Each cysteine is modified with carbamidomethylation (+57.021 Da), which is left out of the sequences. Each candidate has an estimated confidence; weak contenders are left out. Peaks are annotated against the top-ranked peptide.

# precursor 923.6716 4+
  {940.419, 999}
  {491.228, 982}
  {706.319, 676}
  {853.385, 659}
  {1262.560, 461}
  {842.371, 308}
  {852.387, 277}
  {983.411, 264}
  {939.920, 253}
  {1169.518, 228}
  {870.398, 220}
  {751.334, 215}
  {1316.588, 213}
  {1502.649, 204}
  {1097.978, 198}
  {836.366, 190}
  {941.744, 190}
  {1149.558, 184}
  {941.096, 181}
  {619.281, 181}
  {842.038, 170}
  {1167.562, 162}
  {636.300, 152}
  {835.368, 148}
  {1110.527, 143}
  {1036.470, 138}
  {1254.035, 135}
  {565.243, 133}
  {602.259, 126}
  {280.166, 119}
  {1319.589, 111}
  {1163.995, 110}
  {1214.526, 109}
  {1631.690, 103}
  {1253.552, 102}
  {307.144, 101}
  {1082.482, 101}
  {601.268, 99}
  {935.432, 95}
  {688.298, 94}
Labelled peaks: y2 +CK 307.144; y4 +PS 491.228; y5 +Q 619.281; y6 +S 706.319; y7 +F 853.385; y8 +S 940.419; y10 +GL 1110.527; y18++ 939.920; y21++ +GQM 1097.978; y24++ +PTM 1262.560; y24+++ 842.038; y27+++ +PSL 941.096; b6 636.300; b8 +SF 870.398; b11 +PSL 1167.562; b26++ 1319.589; y5-NH3 602.259; y7-H2O 835.368; y7-NH3 836.366; y24-H2O++ 1253.552; y24-NH3++ 1254.035; b8-H2O 852.387; b10-H2O 1036.470; b11-H2O 1149.558; y24+++ M+1 842.371
Ranked matches:
#1 SSSLNFSFPSLPTMGQMPGHSSDTSGLSFSQPSCK selected as M+1: 90%
Modifications: only the fixed ones
Cleavages seen: 13 of 34
From protein: Cyclin-T1 (CCNT1, O60563)
Taxon: Homo sapiens
Order not shown by the fragments: S1-F6, S7-F8, P9-L11, P12-M14, G15-M17, P18-S25, P32-S33, C34-K35

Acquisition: organism=Homo sapiens. Conditions of this sample: strain: U2OS; treatment: untreated; time: 0 h; extract: His10-SUMO-2 conjugate purification (denaturing). Proteolytic enzyme: trypsin. The peptide ions were fragmented by HCD.